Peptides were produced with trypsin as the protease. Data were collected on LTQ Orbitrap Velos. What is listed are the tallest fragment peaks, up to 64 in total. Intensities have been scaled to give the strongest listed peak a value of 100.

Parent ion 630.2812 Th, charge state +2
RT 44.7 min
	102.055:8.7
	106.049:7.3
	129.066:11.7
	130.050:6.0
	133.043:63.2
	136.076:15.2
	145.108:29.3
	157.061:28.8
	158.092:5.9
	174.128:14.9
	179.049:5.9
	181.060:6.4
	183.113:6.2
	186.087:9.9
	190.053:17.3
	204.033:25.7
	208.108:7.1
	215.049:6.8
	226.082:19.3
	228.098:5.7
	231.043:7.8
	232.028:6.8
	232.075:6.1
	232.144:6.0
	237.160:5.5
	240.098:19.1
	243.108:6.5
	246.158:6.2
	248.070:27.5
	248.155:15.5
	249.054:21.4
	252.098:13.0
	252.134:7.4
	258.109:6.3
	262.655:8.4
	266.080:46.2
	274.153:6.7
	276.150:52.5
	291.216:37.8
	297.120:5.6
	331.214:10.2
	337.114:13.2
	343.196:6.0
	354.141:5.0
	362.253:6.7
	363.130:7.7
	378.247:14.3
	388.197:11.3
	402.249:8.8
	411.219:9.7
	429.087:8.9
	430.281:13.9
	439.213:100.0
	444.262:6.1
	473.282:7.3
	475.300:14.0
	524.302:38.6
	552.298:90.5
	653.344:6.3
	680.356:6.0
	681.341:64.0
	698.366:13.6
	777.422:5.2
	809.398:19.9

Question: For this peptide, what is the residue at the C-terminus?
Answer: Serine (S)

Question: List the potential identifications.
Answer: (itraq4)-MYIEQNAC(cam)S (confident, 99%)

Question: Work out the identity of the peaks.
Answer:
- b2, 439.213
- b3, 552.298
- b4, 681.341
- immonium C(cam), 133.043
- b1, 276.150
- y2, 266.080
- a3, 524.302
- whole tag, 145.108
- y2-H2O, 248.070
- b5, 809.398
- internal EQ-H2O, 240.098
- a1, 248.155
- immonium Y, 136.076
- y3, 337.114
- internal NA, 186.087
- a2, 411.219
- immonium E, 102.055
- y1, 106.049
- internal QN, 243.108
- internal EQ, 258.109
- a4, 653.344
- internal AC(cam), 232.075
- internal NA-CO, 158.092